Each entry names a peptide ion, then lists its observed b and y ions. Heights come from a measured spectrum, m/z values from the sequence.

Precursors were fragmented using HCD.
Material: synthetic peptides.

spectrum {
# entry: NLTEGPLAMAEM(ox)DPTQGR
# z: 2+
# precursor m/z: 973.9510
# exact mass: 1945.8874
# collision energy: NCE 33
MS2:
175.119 , 521 y1
228.134 , 3545 b2
232.140 , 1458 y2
329.182 , 1061 b3
360.199 , 541 y3
461.247 , 143 y4
515.246 , 623 b5
558.299 , 10000 y5
612.299 , 219 b6
673.326 , 1040 y6
716.832 , 690 y13 2+
725.383 , 201 b7
745.342 , 548 y14 2+
796.420 , 447 b8
820.362 , 1219 y7
927.460 , 299 b9
949.404 , 1747 y8
1020.441 , 3228 y9
1151.482 , 4263 y10
1222.519 , 2474 y11
1335.603 , 302 y12
1432.656 , 1321 y13
1489.677 , 1659 y14
1618.720 , 631 y15
1719.768 , 293 y16
}

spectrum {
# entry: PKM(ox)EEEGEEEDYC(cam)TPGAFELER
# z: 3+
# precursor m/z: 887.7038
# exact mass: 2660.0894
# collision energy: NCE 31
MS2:
175.119 , 1177 y1
226.155 , 650 b2
417.246 , 321 y3
459.738 , 2737 y8 2+
473.695 , 320 b8 2+
502.233 , 342 b4
510.261 , 336 y9 2+
538.216 , 271 b9 2+
546.288 , 663 y4
602.737 , 609 b10 2+
631.276 , 418 b5
660.251 , 2133 b11 2+
693.357 , 1157 y5
764.394 , 617 y6
817.340 , 363 b7
821.415 , 2068 y7
918.468 , 10000 y8
946.382 , 508 b8
1019.516 , 2534 y9
1179.546 , 1310 y10
1319.494 , 769 b11
1482.558 , 458 b12
}

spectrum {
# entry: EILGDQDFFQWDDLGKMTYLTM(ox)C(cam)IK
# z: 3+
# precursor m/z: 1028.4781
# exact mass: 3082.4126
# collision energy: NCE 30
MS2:
243.134 , 10000 b2
356.218 , 1143 b3
420.228 , 1255 y3
668.311 , 2338 y5
781.395 , 1600 y6
944.458 , 2006 y7
945.944 , 1879 y15 2+
1045.506 , 2279 y8
1083.507 , 2568 y17 2+
1157.041 , 1149 y18 2+
1176.546 , 2146 y9
1304.641 , 1777 y10
1332.604 , 1021 b22 2+
1361.663 , 2081 y11
1364.608 , 1000 y22 2+
}

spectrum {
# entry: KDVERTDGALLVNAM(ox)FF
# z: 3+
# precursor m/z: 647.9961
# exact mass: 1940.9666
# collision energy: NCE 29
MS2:
166.086 , 10000 y1
244.129 , 789 b2
313.155 , 7124 y2
460.190 , 1024 y3
543.283 , 1672 b10 2+
599.825 , 4822 b11 2+
649.359 , 4451 b12 2+
706.381 , 7021 b13 2+
729.389 , 466 b6
741.899 , 9443 b14 2+
815.417 , 6475 b15 2+
844.416 , 731 b7
888.951 , 1410 b16 2+
1085.559 , 435 b10
1198.643 , 502 b11
}

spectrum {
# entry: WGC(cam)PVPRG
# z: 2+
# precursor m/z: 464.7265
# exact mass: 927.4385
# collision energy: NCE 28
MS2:
214.634 , 12 y4 2+
232.140 , 69 y2
244.108 , 1039 b2
263.161 , 426 y5 2+
329.193 , 1678 y3
343.176 , 781 y6 2+
404.139 , 1262 b3
428.262 , 620 y4
501.191 , 23 b4
525.314 , 10000 y5
600.260 , 28 b5
685.345 , 1656 y6
742.366 , 4302 y7
}

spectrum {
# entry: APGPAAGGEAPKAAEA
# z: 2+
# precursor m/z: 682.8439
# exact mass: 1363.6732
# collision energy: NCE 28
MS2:
169.097 , 1925 b2
219.098 , 665 y2
226.119 , 1565 b3
290.135 , 422 y3
323.171 , 1313 b4
361.172 , 536 y4
394.208 , 2581 b5
465.246 , 3376 b6
489.267 , 341 y5
502.762 , 753 b12 2+
522.267 , 656 b7
538.280 , 4380 b13 2+
570.288 , 3606 y13 2+
573.799 , 4316 b14 2+
579.289 , 328 b8
586.320 , 3320 y6
598.799 , 4995 y14 2+
638.320 , 4856 b15 2+
647.325 , 10000 y15 2+
657.357 , 1520 y7
708.331 , 2318 b9
779.368 , 5283 b10
786.399 , 285 y8
843.421 , 920 y9
876.421 , 239 b11
900.442 , 3936 y10
971.479 , 1527 y11
1004.516 , 712 b12
1042.516 , 436 y12
1075.553 , 279 b13
1139.569 , 515 y13
1146.590 , 263 b14
1196.591 , 1819 y14
1293.643 , 49 y15
}

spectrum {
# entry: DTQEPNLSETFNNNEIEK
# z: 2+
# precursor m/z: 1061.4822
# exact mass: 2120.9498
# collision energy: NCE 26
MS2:
147.113 , 571 y1
217.082 , 373 b2
276.155 , 1376 y2
345.140 , 1904 b3
389.239 , 1055 y3
474.183 , 5283 b4
518.282 , 420 y4
571.236 , 103 b5
632.325 , 688 y5
685.279 , 549 b6
746.368 , 892 y6
798.363 , 2573 b7
824.894 , 10000 y14 2+
860.411 , 2083 y7
885.395 , 873 b8
889.416 , 1233 y15 2+
953.445 , 714 y16 2+
1007.479 , 1769 y8
1014.437 , 672 b9
1108.527 , 2629 y9
1115.485 , 450 b10
1237.570 , 1865 y10
1262.554 , 336 b11
1324.602 , 3835 y11
1437.686 , 649 y12
1551.729 , 295 y13
1648.781 , 3342 y14
1777.824 , 196 y15
}

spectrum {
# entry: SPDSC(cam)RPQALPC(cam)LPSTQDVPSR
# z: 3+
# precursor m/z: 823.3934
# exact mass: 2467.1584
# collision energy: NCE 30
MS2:
175.119 , 353 y1
185.092 , 504 b2
359.204 , 1680 y3
458.272 , 1843 y4
493.749 , 3938 y9 2+
500.219 , 2214 b9 2+
550.291 , 474 y10 2+
556.761 , 2668 b10 2+
573.299 , 431 y5
605.288 , 544 b11 2+
678.832 , 2363 y12 2+
685.303 , 1930 b12 2+
701.358 , 372 y6
703.283 , 400 b6
741.845 , 1914 b13 2+
802.405 , 1032 y7
889.437 , 1438 y8
986.490 , 10000 y9
999.431 , 1544 b9
1099.574 , 1112 y10
1112.515 , 5376 b10
1142.544 , 492 y20 2+
1356.658 , 2725 y12
1482.683 , 1060 b13
}

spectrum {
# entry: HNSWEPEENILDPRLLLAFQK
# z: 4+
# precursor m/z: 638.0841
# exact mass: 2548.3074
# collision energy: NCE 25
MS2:
147.113 , 76 y1
252.109 , 389 b2
263.114 , 352 b4 2+
275.171 , 62 y2
327.635 , 308 b5 2+
339.141 , 247 b3
376.162 , 162 b6 2+
422.240 , 112 y3
440.683 , 207 b7 2+
476.298 , 55 y12 3+
493.277 , 74 y4
505.204 , 202 b8 2+
514.312 , 26 y13 3+
525.220 , 840 b4
543.345 , 10000 y9 2+
557.326 , 43 y14 3+
562.226 , 308 b9 2+
600.859 , 544 y10 2+
606.361 , 45 y5
618.768 , 765 b10 2+
632.691 , 1907 y16 3+
654.263 , 5425 b5
657.401 , 3398 y11 2+
713.943 , 739 y12 2+
719.445 , 81 y6
770.964 , 1917 y13 2+
835.485 , 1619 y14 2+
880.358 , 689 b7
900.007 , 428 y15 2+
948.533 , 1453 y16 2+
1009.401 , 395 b8
1085.683 , 278 y9
1123.444 , 732 b9
1236.528 , 77 b10
}

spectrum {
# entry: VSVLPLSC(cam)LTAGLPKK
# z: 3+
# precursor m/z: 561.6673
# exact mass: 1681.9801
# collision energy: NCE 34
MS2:
147.113 , 566 y1
187.108 , 2903 b2
275.208 , 294 y2
286.176 , 1324 b3
307.205 , 57 y6 2+
357.729 , 194 y7 2+
372.261 , 3611 y3
399.260 , 388 b4
414.271 , 45 y8 2+
485.345 , 253 y4
494.286 , 142 y9 2+
496.313 , 187 b5
537.802 , 605 y10 2+
542.366 , 1129 y5
594.344 , 454 y11 2+
609.397 , 96 b6
613.403 , 1242 y6
642.871 , 10000 y12 2+
696.429 , 79 b7
699.413 , 2089 y13 2+
714.451 , 1923 y7
748.947 , 140 y14 2+
792.463 , 336 y15 2+
827.535 , 798 y8
856.460 , 148 b8
987.566 , 675 y9
1074.598 , 2268 y10
1187.682 , 577 y11
1284.734 , 1208 y12
}

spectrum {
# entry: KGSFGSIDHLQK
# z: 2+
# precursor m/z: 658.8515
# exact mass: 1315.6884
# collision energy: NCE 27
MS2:
147.113 , 1631 y1
186.124 , 870 b2
273.156 , 463 b3
275.171 , 3782 y2
388.255 , 1680 y3
420.224 , 1188 b4
465.227 , 2700 b9 2+
521.769 , 2129 b10 2+
525.314 , 5117 y4
564.278 , 436 b6
566.293 , 482 y10 2+
585.799 , 10000 b11 2+
594.804 , 4756 y11 2+
640.341 , 1213 y5
677.362 , 657 b7
753.425 , 757 y6
792.389 , 5254 b8
897.479 , 1553 y8
929.448 , 2200 b9
1042.532 , 5190 b10
1044.547 , 708 y9
1131.579 , 1094 y10
1170.590 , 1172 b11
1188.601 , 3445 y11
}